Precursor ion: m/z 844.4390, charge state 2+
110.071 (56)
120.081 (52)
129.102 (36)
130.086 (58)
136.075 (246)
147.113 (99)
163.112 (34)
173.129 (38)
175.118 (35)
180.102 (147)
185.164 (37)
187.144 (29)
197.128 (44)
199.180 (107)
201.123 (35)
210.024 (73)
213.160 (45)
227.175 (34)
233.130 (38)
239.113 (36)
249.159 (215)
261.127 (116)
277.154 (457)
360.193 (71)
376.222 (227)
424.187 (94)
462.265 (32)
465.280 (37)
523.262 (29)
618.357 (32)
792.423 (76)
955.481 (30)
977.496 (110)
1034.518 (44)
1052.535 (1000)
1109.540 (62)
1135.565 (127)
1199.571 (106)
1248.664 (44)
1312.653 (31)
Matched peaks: 175.12 is y1; 462.27 is y4; 618.36 is y6; 792.42 is y8; 955.48 is y9; 1052.54 is y10; 1199.57 is y11; 1312.65 is y12; 277.15 is b2; 376.22 is b3; 1034.52 is y10-H2O; 1135.57 is y11-CH4SO; 1109.54 is b10-H2O; 249.16 is a2; 173.13 is int SL-CO; 185.16 is int LV-CO; 201.12 is int SL; 213.16 is int LV; 233.13 is int LM(ox)-CO; 261.13 is int LM(ox); 360.19 is int VLM(ox); 136.08 is imm(Y)
Hits:
1. YLVLM(ox)PYSSGVSLSR (prob. 0.99)
Modified residues: oxidation on M5; Chemical formula: C76H122N18O23S; Monoisotopic mass: 1686.8651 Da; Matched intensity: 73%; Cleavages seen: 9 of 14; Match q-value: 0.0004; Order not shown by the fragments: Y1-L2, G10-V11, S12-S14

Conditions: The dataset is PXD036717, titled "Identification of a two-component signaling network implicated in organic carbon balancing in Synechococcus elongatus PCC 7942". Species of origin: Synechococcus elongatus PCC 7942 = FACHB-805. The sample: strain: PCC 7942; material: cells; genotype: sucrose export strain (CscB-SPS); extract: streptavidin-enriched biotinylated proteins; comparison: ManS-APEX2 bait versus parent strain without fusion. The protease here was trypsin. The spectra were recorded on Q Exactive. Note that fragments of known charge are reported as if singly charged.